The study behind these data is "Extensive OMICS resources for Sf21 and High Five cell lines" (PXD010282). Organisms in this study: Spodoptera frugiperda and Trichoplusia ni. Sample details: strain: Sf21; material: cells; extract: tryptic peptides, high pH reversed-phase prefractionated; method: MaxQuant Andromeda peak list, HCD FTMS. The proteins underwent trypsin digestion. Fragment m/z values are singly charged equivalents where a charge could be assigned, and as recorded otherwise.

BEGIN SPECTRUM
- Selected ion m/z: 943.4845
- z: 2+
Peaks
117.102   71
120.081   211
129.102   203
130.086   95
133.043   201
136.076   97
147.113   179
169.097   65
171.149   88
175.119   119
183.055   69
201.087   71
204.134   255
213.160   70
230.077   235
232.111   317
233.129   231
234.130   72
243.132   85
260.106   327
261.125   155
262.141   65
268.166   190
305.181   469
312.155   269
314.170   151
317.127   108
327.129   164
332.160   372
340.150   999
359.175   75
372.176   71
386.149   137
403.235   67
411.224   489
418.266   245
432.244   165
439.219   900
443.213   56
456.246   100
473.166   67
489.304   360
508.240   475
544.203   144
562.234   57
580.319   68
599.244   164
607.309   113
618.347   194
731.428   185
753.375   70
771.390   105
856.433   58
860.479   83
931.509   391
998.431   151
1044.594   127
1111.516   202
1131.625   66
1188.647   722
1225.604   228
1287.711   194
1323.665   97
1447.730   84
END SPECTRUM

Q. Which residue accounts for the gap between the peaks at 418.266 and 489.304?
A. A gap of 71.038 fits alanine (A), residue mass 71.037.

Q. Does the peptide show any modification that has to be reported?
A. Yes. Modification entry: cyclisation to pyroglutamate on the N-terminus and carbamidomethylation on C5.

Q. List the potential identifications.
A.
1) [Gln->pyro-Glu]-QEVVC[Carbamidomethyl]VGSIAELEALTGK (99%)

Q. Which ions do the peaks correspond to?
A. 129.102 y1-H2O, 130.086 y1-NH3, 133.043 Imm-C(cam), 147.113 y1, 201.087 int(AE), 204.134 y2, 232.111 int(VC[Carbamidomethyl]-CO), 243.132 int(EL), 260.106 int(VC[Carbamidomethyl]), 305.181 y3, 312.155 a3, 314.170 int(IAE), 317.127 int(C[Carbamidomethyl]VG), 340.150 b3, 359.175 int(VVC[Carbamidomethyl]), 372.176 int(ELE), 411.224 a4, 418.266 y4, 439.219 b4, 443.213 int(AELE), 489.304 y5, 599.244 b5, 618.347 y6, 731.428 y7, 860.479 y8, 931.509 y9, 1044.594 y10, 1131.625 y11, 1188.647 y12, 1287.711 y13

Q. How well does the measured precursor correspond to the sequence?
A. Compared with the calculated m/z (943.4824), the error amounts to +2.2 ppm.

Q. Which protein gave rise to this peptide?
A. Isoleucine--tRNA ligase, cytoplasmic (LOC118274277, A0A2H1W1Y2, Spodoptera frugiperda), residues 476 to 493 (other genes whose proteins hold it: 1).

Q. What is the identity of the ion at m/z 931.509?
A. m/z 931.509 corresponds to y9, i.e. the last 9 residues (AELEALTGK), charge 1+.